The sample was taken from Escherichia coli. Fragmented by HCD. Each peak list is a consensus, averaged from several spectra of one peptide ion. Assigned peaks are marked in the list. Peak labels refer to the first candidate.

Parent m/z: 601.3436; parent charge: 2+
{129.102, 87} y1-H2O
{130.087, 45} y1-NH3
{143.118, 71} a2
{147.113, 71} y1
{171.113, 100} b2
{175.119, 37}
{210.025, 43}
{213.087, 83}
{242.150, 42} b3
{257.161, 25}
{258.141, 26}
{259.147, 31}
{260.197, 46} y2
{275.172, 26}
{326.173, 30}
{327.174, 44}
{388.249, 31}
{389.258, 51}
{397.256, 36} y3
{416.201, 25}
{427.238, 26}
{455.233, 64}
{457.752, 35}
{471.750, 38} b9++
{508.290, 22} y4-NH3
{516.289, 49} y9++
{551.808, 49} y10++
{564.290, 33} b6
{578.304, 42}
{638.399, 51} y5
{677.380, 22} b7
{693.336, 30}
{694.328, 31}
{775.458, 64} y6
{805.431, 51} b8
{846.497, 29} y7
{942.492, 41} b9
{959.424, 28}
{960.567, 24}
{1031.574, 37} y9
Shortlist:
- VAANAHLQHIK, 0.99
Chemical formula: C53H88N18O14
Theoretical neutral mass: 1200.6727 Da
Backbone bonds with an ion: 10 of 10
Species: Escherichia coli